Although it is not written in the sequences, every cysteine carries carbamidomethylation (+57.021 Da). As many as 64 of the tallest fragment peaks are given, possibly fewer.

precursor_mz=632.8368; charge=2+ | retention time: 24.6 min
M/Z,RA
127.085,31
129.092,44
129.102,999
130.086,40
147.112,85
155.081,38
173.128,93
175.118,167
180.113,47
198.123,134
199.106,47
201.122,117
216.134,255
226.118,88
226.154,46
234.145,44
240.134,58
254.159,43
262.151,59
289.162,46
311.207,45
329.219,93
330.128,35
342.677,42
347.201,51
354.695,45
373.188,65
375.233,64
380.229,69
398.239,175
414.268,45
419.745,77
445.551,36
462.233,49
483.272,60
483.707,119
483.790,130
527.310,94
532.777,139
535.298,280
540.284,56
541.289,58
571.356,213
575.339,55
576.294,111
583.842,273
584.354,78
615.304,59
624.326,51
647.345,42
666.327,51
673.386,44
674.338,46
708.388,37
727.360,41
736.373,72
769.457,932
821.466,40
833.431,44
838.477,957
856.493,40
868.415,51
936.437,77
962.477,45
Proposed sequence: LSKS[Phospho]PTPVLSR
Posterior probability: 99%
Mods: phosphorylation on S4
Theoretical neutral mass: 1263.6588 Da
Error: +0.2 ppm
Share of listed intensity explained: 56%
Cleavages seen: 8 of 10
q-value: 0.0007
Protein's organism: Mus musculus
Neutral mass: 1263.659 Da
Residues whose order the peaks leave open: P5-T6, P7-V8
Peak assignments: 838.477 -> y8-H3PO4, 769.457 -> y7, 583.842 -> prec-H3PO4²⁺, 216.134 -> internal SK, 571.356 -> y5, 398.239 -> b4-H3PO4, 175.118 -> y1, 532.777 -> y9²⁺, 198.123 -> internal SK-H2O, 483.790 -> y9-H3PO4²⁺, 201.122 -> b2, 576.294 -> y10²⁺, 527.310 -> y10-H3PO4²⁺, 329.219 -> b3, 173.128 -> a2, 419.745 -> y8-H3PO4²⁺, 375.233 -> y3, 262.151 -> y2, 347.201 -> b7-H3PO4²⁺, 624.326 -> prec-NH3²⁺, 199.106 -> internal PT, 311.207 -> b3-H2O

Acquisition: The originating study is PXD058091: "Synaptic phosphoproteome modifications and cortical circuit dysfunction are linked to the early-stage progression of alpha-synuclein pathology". The biological material was derived from Mus musculus. Sample conditions: strain: C57; material: sensorimotor cortex homogenate; treatment: alpha-synuclein preformed fibrils; time: 3 months post-injection; extract: phosphopeptide enrichment (PolyMAC). Cleaved with trypsin. MS/MS on Orbitrap Fusion Lumos, fragmentation by HCD.